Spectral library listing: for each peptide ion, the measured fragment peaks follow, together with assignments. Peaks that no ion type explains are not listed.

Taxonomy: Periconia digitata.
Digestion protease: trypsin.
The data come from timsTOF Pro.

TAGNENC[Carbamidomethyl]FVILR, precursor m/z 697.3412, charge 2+
• 1393.673 — 100 = precursor+
• 1221.591 — 24 = y10+
• 1032.517 — 2 = y8-H2O+
• 993.398 — 3 = b9+
• 976.372 — 5 = b9-NH3+
• 921.494 — 19 = y7+
• 904.458 — 4 = y7-NH3+
• 807.447 — 8 = y6+
• 647.417 — 5 = y5+
• 574.281 — 3 = y9-NH3++
• 500.351 — 5 = y4+
• 415.154 — 3 = GNEN internal
• 401.283 — 13 = y3+
• 288.202 — 4 = y2+
Chance of being right: 0.99

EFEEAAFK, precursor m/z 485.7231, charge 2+
• 841.404 — 15 = y7+
• 694.336 — 100 = y6+
• 676.326 — 41 = y6-H2O+
• 588.221 — 4 = b5-H2O+
• 565.292 — 58 = y5+
• 547.275 — 9 = y5-H2O+
• 517.188 — 19 = b4-H2O+
• 436.249 — 26 = y4+
• 419.186 — 2 = EAAF internal
• 412.198 — 2 = y7-H2O++
• 388.147 — 5 = b3-H2O+
• 365.213 — 3 = y3+
• 347.666 — 3 = y6++
• 294.177 — 9 = y2+
• 249.119 — 3 = a2+
Chance of being right: 0.99

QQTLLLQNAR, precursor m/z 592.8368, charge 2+
• 1184.663 — 21 = precursor+
• 1056.599 — 4 = y9+
• 928.550 — 94 = y8+
• 921.500 — 2 = b8-H2O+
• 911.524 — 2 = y8-NH3+
• 910.544 — 8 = y8-H2O+
• 827.501 — 55 = y7+
• 714.418 — 100 = y6+
• 601.336 — 95 = y5+
• 584.330 — 45 = b5+
• 567.307 — 41 = b5-NH3+
• 488.253 — 29 = y4+
• 454.229 — 12 = b4-NH3+
• 453.238 — 6 = b4-H2O+
• 360.196 — 3 = y3+
• 341.139 — 9 = b3-NH3+
Chance of being right: 0.99

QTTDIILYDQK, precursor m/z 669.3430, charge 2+
• 1337.683 — 59 = precursor+
• 1209.617 — 10 = y10+
• 1108.582 — 47 = y9+
• 1045.509 — 9 = b9-H2O+
• 1007.534 — 17 = y8+
• 930.490 — 4 = b8-H2O+
• 892.512 — 26 = y7+
• 785.433 — 5 = b7+
• 779.423 — 100 = y6+
• 768.417 — 6 = b7-NH3+
• 767.412 — 3 = b7-H2O+
• 762.407 — 5 = y6-NH3+
• 666.340 — 94 = y5+
• 655.324 — 35 = b6-NH3+
• 654.338 — 8 = b6-H2O+
• 559.269 — 8 = b5+
• 553.255 — 55 = y4+
• 541.254 — 8 = b5-H2O+
• 536.238 — 3 = y4-NH3+
• 446.180 — 3 = b4+
• 428.175 — 18 = b4-H2O+
• 390.195 — 10 = y3+
• 258.146 — 7 = y2-NH3+
Chance of being right: 0.99